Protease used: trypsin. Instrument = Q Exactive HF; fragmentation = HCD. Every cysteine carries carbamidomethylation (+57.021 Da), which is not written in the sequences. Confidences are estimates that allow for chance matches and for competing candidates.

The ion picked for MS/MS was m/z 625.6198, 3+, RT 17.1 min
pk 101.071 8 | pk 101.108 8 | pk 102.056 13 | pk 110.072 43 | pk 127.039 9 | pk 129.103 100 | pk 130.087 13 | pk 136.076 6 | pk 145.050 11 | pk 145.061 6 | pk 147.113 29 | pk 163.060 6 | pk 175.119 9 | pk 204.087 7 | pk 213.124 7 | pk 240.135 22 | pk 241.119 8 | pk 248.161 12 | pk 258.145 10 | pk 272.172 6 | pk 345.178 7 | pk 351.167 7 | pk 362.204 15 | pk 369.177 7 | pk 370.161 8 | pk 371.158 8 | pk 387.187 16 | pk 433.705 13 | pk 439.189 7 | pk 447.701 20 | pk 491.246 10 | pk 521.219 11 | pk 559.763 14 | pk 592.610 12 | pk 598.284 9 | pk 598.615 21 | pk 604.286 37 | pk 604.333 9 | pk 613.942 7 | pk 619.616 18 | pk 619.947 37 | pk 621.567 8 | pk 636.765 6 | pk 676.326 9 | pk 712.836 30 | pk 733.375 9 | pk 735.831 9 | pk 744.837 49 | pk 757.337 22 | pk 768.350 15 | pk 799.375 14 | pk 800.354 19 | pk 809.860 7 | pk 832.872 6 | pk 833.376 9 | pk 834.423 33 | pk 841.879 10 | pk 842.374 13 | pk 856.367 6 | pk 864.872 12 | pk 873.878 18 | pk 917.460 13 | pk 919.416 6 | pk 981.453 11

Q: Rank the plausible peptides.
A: {"KEEPSGEHM[+15.9949]TELENTK": 0.99}

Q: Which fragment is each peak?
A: 147.113 [y1 +K], 248.161 [y2 +T], 362.204 [y3 +N], 491.246 [y4 +E], 604.333 [y5 +L], 733.375 [y6 +E], 834.423 [y7 +T], 981.453 [y8 +M[+15.9949]], 559.763 [y9++ +H], 744.837 [y13++], 873.878 [y15++ +EE], 258.145 [b2 +KE], 387.187 [b3 +E], 757.337 [b7], 447.701 [b8++ +H], 521.219 [b9++ +M[+15.9949]], 864.872 [b15++], 129.103 [y1-H2O], 130.087 [y1-NH3], 345.178 [y3-NH3], 917.460 [y8-CH4SO], 712.836 [y13-CH4SO++], 735.831 [y13-H2O++], 800.354 [y14-H2O++], 841.879 [y15-CH4SO++], 240.135 [b2-H2O], 241.119 [b2-NH3], 369.177 [b3-H2O], 370.161 [b3-NH3], 439.189 [b8-NH3++], 856.367 [b15-NH3++], 101.108 [a1], 604.286 [precursor-CH4SO+++], 619.616 [precursor-H2O+++], 619.947 [precursor-NH3+++], 145.061 [int(SG)], 371.158 [int(EPSG)], 102.056 [imm. E], 110.072 [imm. H], 842.374 [y15-CH4SO++ 13C]

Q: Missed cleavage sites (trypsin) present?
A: 1 in total, after K1.

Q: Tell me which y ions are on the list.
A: y1, y2, y3, y4, y5, y6, y7, y8, y9, y13 and y15.

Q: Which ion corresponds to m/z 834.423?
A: m/z 834.423 is due to y7, that is, the last 7 residues (TELENTK), charge 1+.